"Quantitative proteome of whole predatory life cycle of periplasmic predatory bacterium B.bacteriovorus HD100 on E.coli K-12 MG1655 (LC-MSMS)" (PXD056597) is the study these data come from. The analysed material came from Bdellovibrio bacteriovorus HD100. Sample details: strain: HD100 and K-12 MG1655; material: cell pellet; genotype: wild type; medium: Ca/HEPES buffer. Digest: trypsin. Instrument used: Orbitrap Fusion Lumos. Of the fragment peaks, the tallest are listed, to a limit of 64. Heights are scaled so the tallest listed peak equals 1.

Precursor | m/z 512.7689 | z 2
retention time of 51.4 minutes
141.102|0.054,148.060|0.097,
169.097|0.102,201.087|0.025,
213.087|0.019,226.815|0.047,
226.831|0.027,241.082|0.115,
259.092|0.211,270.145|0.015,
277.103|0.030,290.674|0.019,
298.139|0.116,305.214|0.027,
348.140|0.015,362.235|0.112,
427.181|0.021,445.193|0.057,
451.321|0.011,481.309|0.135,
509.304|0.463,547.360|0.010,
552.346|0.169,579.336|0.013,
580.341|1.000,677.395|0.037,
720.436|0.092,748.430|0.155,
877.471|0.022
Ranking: {"[TMTpro]-GFAPAEE": "99%"}
Modified residues: a TMTpro tag on the N-terminus; Elemental formula: C40[13C]7H70N8[15N]2O15; Monoisotopic mass: 1023.5198 Da; Error: +3.4 ppm; Matched intensity: 91%; Bond coverage: 6 of 6; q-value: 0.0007; From protein: L-glutamate gamma-semialdehyde dehydrogenase (putA, Q6MNK1); Location: 976-982; Species: Bdellovibrio bacteriovorus; Neutral mass: 1023.523 Da; Order taken from the database: none
Peak assignments: internal AP-CO at 141.102, y1+ at 148.060, internal AP at 169.097, internal AE at 201.087, y2-H2O+ at 259.092, y2+ at 277.103, internal PAE at 298.139, whole tag at 305.214, y3+ at 348.140, b1+ at 362.235, y4-H2O+ at 427.181, y4+ at 445.193, a2+ at 481.309, b2+ at 509.304, a3+ at 552.346, b3+ at 580.341, b4+ at 677.395, a5+ at 720.436, b5+ at 748.430, b6+ at 877.471